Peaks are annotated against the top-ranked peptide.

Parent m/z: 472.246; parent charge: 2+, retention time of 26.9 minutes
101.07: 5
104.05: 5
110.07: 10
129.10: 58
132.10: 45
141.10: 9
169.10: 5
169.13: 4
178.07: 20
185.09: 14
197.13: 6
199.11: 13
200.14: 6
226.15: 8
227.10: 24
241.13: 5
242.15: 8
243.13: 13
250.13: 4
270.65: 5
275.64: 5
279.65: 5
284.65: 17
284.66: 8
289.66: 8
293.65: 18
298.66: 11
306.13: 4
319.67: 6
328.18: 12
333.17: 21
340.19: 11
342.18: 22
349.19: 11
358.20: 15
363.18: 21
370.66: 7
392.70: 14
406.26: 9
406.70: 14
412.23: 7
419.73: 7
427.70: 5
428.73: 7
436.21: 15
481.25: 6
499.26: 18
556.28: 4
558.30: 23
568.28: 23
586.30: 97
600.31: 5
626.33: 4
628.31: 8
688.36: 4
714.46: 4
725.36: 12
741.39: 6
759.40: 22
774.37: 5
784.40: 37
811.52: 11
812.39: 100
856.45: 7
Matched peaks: 132.10 -> y1 +L; 358.20 -> y3 +PE; 688.36 -> y6 +RSS; 759.40 -> y7 +A; 856.45 -> y8 +P; 428.73 -> y8^2; 185.09 -> b2 +SP; 412.23 -> b4 +AR; 499.26 -> b5 +S; 250.13 -> b5^2; 586.30 -> b6 +S; 293.65 -> b6^2; 342.18 -> b7^2 +P; 812.39 -> b8 +E; 406.70 -> b8^2; 243.13 -> y2-H2O; 340.19 -> y3-H2O; 741.39 -> y7-H2O; 419.73 -> y8-H2O^2; 481.25 -> b5-H2O; 241.13 -> b5-H2O^2; 568.28 -> b6-H2O; 284.65 -> b6-H2O^2; 333.17 -> b7-H2O^2; 558.30 -> a6; 784.40 -> a8; 141.10 -> int. PA-CO; 169.10 -> int. PA; 199.11 -> int. PE-CO; 227.10 -> int. PE
Sequences that fit: {"SPARSSPEL": 0.99}
Chemical formula: C39H66N12O15
Monoisotopic mass: 942.4771 Da
Explained intensity: 65%
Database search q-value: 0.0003
Source protein: Epidermal growth factor receptor substrate 15 (EPS15, P42566)
Location: 558-566
Residues the ladder does not order: none

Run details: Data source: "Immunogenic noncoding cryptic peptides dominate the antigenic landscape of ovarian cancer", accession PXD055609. Organism: Homo sapiens. Sample conditions: clinical group: metastatic ovarian cancer; extract: HLA class I immunopeptidome. The samples were not digested with a protease. Acquired on Orbitrap Eclipse with HCD.